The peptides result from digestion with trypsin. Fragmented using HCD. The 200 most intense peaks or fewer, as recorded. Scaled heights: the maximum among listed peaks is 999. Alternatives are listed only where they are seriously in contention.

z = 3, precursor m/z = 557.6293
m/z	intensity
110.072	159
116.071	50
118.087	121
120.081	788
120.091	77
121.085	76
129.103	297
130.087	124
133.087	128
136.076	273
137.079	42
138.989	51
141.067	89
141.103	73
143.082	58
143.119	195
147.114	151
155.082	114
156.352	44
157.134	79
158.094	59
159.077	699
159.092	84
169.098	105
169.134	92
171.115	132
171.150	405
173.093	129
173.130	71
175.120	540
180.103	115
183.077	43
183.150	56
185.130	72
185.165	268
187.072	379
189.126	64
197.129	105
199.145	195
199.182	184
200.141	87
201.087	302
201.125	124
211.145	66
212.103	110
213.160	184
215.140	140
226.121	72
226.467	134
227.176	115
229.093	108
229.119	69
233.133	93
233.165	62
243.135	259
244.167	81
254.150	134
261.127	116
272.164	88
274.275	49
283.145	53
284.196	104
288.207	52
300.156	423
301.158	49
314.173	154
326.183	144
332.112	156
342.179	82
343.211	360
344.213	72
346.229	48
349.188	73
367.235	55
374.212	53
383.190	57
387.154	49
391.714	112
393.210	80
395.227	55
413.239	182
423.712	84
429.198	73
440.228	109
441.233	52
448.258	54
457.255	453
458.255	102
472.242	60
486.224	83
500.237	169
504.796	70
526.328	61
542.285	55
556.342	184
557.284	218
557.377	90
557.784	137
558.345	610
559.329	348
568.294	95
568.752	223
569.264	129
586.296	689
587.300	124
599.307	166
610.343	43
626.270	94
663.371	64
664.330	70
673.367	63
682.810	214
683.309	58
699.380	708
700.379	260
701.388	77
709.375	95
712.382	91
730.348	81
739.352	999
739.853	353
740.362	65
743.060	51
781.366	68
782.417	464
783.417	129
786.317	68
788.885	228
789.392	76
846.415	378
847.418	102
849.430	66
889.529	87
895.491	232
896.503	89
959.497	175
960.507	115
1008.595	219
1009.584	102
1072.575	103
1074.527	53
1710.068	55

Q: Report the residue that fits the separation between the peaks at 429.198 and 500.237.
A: The gap amounts to 71.039; the matching residue is alanine (A) at residue mass 71.037.

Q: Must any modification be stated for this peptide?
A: Yes. To be listed: oxidation on M9.

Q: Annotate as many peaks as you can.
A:
ion	m/z
y1-17	158.094
a2	159.077
y1	175.120
b2	187.072
a3	272.164
internal AVL	284.196
b3	300.156
b3 13C	301.158
internal AIE	314.173
y3-17	326.183
y3	343.211
y3 13C	344.213
internal LLM(ox)	374.212
y7-64^2	391.714
internal IEAV	413.239
y7^2	423.712
b4	429.198
y4-17	440.228
y4-17 13C	441.233
y4	457.255
y4 13C	458.255
a5	472.242
b5	500.237
y5-17	569.264
y5	586.296
y5 13C	587.300
b6	599.307
y6	699.380
y6 13C	700.379
y6 13C2	701.388
y7-64	782.417
y7-64 13C	783.417
y7	846.415
y7 13C	847.418
y8	959.497
y8 13C	960.507
y9	1072.575

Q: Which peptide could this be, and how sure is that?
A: DAIEAVLLM(ox)IENPAR
ID confidence: 0.99

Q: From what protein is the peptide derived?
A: NAD-dependent epimerase/dehydratase domain-containing protein (LOC123072790, A0A9R1JY18), residues 266 to 280 (other genes whose proteins hold it: 3).